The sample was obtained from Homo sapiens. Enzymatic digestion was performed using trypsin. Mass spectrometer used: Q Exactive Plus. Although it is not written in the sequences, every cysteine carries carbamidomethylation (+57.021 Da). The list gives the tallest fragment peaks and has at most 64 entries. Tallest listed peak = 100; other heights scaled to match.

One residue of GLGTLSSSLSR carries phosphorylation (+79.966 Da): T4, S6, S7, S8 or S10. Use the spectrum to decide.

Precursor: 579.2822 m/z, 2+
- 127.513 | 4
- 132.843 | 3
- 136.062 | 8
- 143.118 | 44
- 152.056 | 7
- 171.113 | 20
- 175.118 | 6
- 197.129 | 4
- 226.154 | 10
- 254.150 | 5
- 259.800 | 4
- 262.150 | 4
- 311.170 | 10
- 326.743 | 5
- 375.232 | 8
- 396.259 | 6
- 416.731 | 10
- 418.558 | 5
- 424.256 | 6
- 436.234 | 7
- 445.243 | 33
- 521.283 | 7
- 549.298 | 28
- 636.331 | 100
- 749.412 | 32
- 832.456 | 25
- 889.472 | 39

Looking at y6 at 636.331 and y7 at 749.412, the match is with T4, not with S6. There is a fit between y5 at 549.298, y6 at 636.331 and y7 at 749.412 and T4, and none between y5 at 549.298, y6 at 636.331 and y7 at 749.412 and S7. The site that agrees with y5 at 549.298, y6 at 636.331 and y7 at 749.412 is T4 and not S8. The answer is T4, corresponding to GLGT[Phospho]LSSSLSR.

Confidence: almost certain
Fragment matches: 636.331 = y6 | 143.118 = a2 | 889.472 = y9-H3PO4 | 445.243 = y4-NH3 | 749.412 = y7 | 549.298 = y5 | 832.456 = y8-H3PO4 | 171.113 = b2 | 311.170 = b4-H3PO4 | 416.731 = y8-H3PO4++ | 375.232 = y3 | 424.256 = b5-H3PO4 | 175.118 = y1 | 262.150 = y2